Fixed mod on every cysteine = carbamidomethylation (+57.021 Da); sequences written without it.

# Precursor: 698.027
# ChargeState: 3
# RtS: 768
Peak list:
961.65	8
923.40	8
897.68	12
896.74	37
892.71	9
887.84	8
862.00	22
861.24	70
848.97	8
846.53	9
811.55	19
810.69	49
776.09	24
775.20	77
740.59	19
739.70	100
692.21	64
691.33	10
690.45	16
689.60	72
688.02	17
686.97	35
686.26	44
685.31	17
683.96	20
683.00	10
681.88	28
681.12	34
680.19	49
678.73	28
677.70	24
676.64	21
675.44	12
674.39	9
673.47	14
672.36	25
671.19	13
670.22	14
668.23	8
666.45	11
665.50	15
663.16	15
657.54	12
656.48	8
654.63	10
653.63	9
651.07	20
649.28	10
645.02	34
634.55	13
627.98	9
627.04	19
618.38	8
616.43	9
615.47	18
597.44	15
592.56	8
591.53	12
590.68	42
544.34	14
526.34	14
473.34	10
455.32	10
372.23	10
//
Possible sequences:
1) AASAATAAPTATPAAHESGTIPK 0.90
Modifications: none | Chemical formula: C89H146N26O32 | Explained intensity: 30% | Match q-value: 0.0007 | Taxon: Equus caballus | Measured neutral mass: 2091.059 Da
Ions assigned:
y15++: 739.70
y16++: 775.20
y17++: 810.69
y18++: 861.24
y19++: 896.74
b5: 372.23
b6: 473.34
b7: 544.34
p-H2O+++: 692.21

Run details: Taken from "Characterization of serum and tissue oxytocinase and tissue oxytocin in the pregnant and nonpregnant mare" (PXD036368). The sample is from Equus caballus. The digesting enzyme was trypsin. Mass spectrometer used: Orbitrap Fusion. MS2 resolution: low (0.5 m/z tolerance).